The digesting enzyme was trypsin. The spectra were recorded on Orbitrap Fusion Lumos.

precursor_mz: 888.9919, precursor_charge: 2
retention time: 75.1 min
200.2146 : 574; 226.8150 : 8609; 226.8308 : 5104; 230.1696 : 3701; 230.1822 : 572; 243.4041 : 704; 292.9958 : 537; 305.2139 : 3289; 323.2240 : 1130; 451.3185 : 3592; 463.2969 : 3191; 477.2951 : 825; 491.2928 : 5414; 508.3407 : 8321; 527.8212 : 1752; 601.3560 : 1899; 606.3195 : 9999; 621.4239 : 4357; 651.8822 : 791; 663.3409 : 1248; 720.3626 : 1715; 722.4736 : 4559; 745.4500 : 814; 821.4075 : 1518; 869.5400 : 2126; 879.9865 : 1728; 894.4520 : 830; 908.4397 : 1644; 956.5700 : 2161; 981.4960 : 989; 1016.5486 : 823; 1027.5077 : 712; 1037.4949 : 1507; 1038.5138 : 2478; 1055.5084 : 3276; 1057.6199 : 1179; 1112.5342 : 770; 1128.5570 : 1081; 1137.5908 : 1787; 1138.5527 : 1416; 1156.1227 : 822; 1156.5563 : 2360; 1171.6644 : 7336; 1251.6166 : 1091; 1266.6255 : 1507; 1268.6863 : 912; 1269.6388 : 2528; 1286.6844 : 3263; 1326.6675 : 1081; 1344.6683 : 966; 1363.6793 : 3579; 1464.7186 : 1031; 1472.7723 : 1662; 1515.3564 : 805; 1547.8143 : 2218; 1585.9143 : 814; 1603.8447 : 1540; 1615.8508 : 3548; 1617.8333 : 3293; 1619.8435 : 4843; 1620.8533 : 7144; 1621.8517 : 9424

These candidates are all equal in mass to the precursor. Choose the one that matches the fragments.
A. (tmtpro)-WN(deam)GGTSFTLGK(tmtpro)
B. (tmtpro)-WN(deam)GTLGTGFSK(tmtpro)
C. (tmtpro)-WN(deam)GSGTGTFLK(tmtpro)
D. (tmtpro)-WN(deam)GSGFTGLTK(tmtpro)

A, namely (tmtpro)-WN(deam)GGTSFTLGK(tmtpro).

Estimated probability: 0.99
Fragment annotation: whole tag at 305.2139; y_1 at 451.3185; a_1 at 463.2969; b_1 at 491.2928; y_2 at 508.3407; b_2 at 606.3195; y_3 at 621.4239; b_3 at 663.3409; b_4 at 720.3626; y_4 at 722.4736; b_5 at 821.4075; y_5 at 869.5400; p-H2O++ at 879.9865; b_6 at 908.4397; y_6 at 956.5700; a_7 at 1027.5077; b_7-H2O at 1037.4949; b_7 at 1055.5084; y_7 at 1057.6199; a_8 at 1128.5570; b_8-H2O at 1138.5527; b_8 at 1156.5563; y_9 at 1171.6644; y_10-H2O at 1268.6863; b_9 at 1269.6388; y_10 at 1286.6844; b_10 at 1326.6675